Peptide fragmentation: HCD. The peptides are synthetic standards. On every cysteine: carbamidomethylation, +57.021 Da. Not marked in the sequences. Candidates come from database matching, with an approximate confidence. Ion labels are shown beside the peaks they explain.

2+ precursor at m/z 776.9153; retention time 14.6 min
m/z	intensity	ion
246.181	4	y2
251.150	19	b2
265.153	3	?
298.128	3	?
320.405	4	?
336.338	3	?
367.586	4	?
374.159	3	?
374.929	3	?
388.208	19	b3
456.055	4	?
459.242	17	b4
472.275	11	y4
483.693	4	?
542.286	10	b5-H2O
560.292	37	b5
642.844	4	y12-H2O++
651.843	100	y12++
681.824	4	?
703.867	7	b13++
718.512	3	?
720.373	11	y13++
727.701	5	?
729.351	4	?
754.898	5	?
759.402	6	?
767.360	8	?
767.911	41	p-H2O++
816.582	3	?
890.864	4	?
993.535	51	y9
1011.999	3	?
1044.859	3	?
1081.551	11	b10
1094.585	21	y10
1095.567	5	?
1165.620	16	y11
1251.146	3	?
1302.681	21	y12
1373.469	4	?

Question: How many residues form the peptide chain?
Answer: The peptide is 14 residues long.

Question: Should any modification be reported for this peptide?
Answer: No modification to report.

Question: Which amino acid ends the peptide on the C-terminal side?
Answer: It is lysine (K).

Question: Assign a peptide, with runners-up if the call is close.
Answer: IHHATPPQAQPEVK
Estimated confidence: high

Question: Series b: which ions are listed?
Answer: b2, b3, b4, b5, b10 and b13.